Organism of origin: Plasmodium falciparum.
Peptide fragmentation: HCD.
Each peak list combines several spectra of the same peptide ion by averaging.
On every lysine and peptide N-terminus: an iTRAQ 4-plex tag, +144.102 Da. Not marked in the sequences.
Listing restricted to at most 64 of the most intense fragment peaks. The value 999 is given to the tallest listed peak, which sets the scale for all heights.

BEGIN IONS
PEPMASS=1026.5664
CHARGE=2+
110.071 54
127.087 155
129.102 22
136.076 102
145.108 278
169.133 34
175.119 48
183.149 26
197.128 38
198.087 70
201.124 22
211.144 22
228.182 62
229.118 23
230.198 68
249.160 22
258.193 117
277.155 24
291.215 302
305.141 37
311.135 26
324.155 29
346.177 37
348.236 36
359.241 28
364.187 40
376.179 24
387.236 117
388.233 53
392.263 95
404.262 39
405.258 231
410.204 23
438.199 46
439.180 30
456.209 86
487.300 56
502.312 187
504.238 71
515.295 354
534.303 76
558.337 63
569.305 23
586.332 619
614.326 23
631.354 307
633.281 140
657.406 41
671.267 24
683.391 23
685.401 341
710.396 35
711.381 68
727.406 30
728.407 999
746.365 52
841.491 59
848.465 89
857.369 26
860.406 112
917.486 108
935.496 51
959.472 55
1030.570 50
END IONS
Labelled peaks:
728.407	y5
586.332	b4
515.295	b3
685.401	b5
631.354	y4
291.215	y1
145.108	whole tag
405.258	y2
258.193	b1
387.236	b2
917.486	b7-H2O
136.076	imm(Y)
848.465	b6
534.303	y3
230.198	a1
711.381	y5-NH3
558.337	a4
841.491	y6
487.300	a3
388.233	y2-NH3
935.496	b7
1030.570	b8-H2O
438.199	internal-PPEN
657.406	a5
364.187	internal-YSI
346.177	internal-YSI-H2O
710.396	y5-H2O
324.155	internal-PPE
359.241	a2
183.149	internal-LP-CO
277.155	internal-IY
614.326	y4-NH3
569.305	b4-NH3
211.144	internal-LP
249.160	internal-IY-CO
201.124	internal-SI
Candidate: IEQAVYSIYLPPENK, almost certain
Formula: C90[13C]6H150N20[15N]2O27; Theoretical neutral mass: 2051.1183 Da; From protein: Plasmepsin III (PMIII, Q8IM15); Protein's organism: Plasmodium falciparum